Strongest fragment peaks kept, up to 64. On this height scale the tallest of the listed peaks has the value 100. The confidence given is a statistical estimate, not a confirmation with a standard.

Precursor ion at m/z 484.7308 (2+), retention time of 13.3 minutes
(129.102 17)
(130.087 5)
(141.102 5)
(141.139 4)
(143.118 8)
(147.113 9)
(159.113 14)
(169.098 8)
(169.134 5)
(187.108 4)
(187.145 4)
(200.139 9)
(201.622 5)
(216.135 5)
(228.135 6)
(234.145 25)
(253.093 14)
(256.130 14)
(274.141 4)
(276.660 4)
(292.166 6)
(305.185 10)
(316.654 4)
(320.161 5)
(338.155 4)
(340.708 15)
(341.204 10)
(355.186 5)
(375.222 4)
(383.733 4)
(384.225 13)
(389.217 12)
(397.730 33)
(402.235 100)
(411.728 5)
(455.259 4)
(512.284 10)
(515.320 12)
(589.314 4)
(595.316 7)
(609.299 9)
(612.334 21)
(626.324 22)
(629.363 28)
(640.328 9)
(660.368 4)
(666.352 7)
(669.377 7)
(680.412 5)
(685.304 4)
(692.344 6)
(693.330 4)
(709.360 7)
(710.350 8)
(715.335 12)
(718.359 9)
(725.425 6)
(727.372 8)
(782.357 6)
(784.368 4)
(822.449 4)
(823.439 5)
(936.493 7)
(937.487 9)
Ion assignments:
782.357,y6+
187.108,b2+
589.314,y5-CH4SO+
718.359,y6-CH4SO+
169.098,b2-H2O+
159.113,a2+
Proposed peptides:
#1 SVEM[+15.9949]TVMR (confidence 35%)
#2 SVEMTVM[+15.9949]R (confidence 25%)
#3 something unlisted (confidence 40%)
Precursor neutral mass: 967.447 Da

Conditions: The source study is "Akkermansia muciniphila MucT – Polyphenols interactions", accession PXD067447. Sample origin: Akkermansia muciniphila ATCC BAA-835. Recorded for this sample: strain: MucT (ATCC BAA-835); material: cells; medium: basal medium; treatment: vehicle control; time: 12 h. Enzymatic digestion was performed using trypsin. Setup: Orbitrap Exploris 480, HCD.